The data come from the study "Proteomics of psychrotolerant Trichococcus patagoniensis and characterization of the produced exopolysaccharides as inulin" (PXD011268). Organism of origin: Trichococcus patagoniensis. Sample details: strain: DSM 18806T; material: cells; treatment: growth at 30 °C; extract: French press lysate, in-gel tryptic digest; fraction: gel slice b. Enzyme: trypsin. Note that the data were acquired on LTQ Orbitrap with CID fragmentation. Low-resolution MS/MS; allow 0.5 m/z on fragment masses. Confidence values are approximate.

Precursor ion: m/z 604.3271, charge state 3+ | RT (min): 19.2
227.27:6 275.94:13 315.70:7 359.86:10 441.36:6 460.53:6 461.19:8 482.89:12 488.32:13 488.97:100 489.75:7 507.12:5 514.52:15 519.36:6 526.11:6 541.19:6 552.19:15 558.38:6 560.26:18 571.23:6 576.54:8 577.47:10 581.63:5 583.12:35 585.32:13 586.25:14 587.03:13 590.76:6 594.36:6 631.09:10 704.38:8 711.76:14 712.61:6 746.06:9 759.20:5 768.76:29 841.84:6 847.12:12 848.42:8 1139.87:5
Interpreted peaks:
m/z 560.26: y6
m/z 631.09: y7 +A
m/z 746.06: y8 +D
m/z 847.12: y9 +T
m/z 711.76: y14++
m/z 768.76: y15++ +L
m/z 275.94: b2 +M(+15.99)K
m/z 552.19: b4 +LY
m/z 482.89: b8++
m/z 590.76: b10++ +TD
m/z 704.38: b13++ +AGV
m/z 759.20: y15-H2O++
m/z 581.63: b10-H2O++
Peptide call: M(+15.99)KLYKGNITDAGVVSAK
Assignment confidence: confident
Alternative assignments: none close
Modifications: oxidation on M1; Chemical formula: C79H135N21O25S; Precursor error: -3.5 ppm; Share of listed intensity explained: 32%; Bond coverage: 8 of 16; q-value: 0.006; Source protein: Argininosuccinate synthase (argG, A0A2T5IMJ8); Location: 348-364; Protein's organism: Trichococcus patagoniensis; Stretches of unproven order: M1-K2, K5-I8, G12-V13, V14-K17